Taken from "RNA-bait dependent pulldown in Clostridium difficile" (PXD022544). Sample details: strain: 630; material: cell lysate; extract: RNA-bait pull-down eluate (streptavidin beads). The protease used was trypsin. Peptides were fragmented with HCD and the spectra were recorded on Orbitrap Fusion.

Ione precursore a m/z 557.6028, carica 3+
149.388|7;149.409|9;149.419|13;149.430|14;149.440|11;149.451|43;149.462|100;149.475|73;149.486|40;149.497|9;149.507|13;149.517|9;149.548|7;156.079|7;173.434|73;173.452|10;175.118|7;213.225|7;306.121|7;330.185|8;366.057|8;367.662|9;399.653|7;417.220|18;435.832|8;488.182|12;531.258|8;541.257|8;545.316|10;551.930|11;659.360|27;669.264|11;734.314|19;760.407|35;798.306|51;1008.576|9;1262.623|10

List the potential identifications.
M(+15.99)DRYSEITNKNQR
Confidence: 99%
Also possible: n/a

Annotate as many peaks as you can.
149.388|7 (n/a);149.409|9 (n/a);149.419|13 (n/a);149.430|14 (n/a);149.440|11 (n/a);149.451|43 (n/a);149.462|100 (n/a);149.475|73 (n/a);149.486|40 (n/a);149.497|9 (n/a);149.507|13 (n/a);149.517|9 (n/a);149.548|7 (n/a);156.079|7 (n/a);173.434|73 (n/a);173.452|10 (n/a);175.118|7 (y1+);213.225|7 (n/a);306.121|7 (n/a);330.185|8 (y5++);366.057|8 (n/a);367.662|9 (n/a);399.653|7 (b6++);417.220|18 (y3+);435.832|8 (n/a);488.182|12 (n/a);531.258|8 (n/a);541.257|8 (n/a);545.316|10 (y4+);551.930|11 (prec-NH3+++);659.360|27 (y5+);669.264|11 (b5+);734.314|19 (b6-CH4SO+);760.407|35 (y6+);798.306|51 (b6+);1008.576|9 (n/a);1262.623|10 (n/a)

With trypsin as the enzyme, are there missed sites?
Missed cleavages: 2; C-terminal to R3 and K10.

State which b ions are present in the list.
b5 and b6.